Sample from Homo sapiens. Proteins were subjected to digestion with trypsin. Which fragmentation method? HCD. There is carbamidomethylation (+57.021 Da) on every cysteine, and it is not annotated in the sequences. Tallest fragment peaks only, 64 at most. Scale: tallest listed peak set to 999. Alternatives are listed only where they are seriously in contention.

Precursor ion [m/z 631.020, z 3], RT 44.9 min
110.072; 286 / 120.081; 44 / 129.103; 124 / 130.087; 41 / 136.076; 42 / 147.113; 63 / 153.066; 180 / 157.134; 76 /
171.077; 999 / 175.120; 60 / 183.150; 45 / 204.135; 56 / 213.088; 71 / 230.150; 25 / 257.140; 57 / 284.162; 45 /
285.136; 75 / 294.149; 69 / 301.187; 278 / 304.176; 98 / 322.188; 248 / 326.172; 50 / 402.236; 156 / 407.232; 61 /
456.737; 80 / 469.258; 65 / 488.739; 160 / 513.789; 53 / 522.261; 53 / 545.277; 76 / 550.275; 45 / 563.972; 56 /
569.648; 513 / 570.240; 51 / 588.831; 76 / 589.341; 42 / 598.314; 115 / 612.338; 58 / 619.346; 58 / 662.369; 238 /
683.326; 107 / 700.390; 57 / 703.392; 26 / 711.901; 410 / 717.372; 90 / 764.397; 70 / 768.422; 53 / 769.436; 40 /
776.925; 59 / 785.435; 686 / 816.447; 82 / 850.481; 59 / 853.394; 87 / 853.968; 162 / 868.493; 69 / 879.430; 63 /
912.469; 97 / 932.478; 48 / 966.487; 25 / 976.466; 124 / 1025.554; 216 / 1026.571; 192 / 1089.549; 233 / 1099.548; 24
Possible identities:
- ALHFVFKVGNRFQTAR	probable, 90%
PTMs: none | Elemental formula: C88H135N27O20 | Calculated mass: 1890.0377 Da | Explained intensity: 39% | Protein's organism: Homo sapiens | Measured neutral mass: 1890.038 Da | Residues the ladder does not order: A1-L2, K7-A15
Peak annotations: 110.072 imm. H | 120.081 imm. F | 157.134 a2 | 175.120 y1 | 304.176 b3-H2O | 322.188 b3 | 469.258 b4 | 569.648 y14 3+ | 588.831 y10 2+ | 662.369 y11 2+ | 700.390 b12-NH3 2+ | 703.392 y12-NH3 2+ | 711.901 y12 2+ | 776.925 y13-NH3 2+ | 785.435 y13 2+ | 853.968 y14 2+ | 932.478 y8-NH3